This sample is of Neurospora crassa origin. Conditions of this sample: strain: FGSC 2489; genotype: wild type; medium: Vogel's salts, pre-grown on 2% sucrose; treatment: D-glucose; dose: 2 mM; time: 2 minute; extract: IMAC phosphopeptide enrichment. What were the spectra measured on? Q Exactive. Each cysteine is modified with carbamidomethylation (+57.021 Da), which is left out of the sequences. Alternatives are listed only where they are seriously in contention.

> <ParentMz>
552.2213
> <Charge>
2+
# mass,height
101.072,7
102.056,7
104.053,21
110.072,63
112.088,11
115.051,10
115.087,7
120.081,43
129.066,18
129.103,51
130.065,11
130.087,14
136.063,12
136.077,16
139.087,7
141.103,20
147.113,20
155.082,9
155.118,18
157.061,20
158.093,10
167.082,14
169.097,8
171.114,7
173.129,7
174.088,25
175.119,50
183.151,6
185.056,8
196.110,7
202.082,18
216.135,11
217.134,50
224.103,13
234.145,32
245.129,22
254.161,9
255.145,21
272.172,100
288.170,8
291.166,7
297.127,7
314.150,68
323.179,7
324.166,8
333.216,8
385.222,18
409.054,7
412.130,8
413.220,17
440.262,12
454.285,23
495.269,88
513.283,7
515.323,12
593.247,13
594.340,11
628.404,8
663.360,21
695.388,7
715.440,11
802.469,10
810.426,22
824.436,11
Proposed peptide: PFS(+79.97)VPGS(+79.97)PR
Match confidence: almost certain, 99%
Formula: C43H68N12O18P2; Calculated mass: 1102.4250 Da; Cleavages seen: 5 of 8; Precursor neutral mass: 1102.428 Da; Residues the ladder does not order: P1-F2, P5-S7
Annotation: y1 (175.12), y2 (272.17), y5 (593.25), y5 2+ (297.13), b2 (245.13), b3 (412.13), y1-NH3 (158.09), y2-H2O (254.16), y2-NH3 (255.15), y5-H3PO4 (495.27), y6-H3PO4 (594.34), b3-H3PO4 (314.15), b4-H3PO4 (413.22), a2 (217.13), internal-PG (155.08), imm(R-NH3) (112.09), imm(F) (120.08)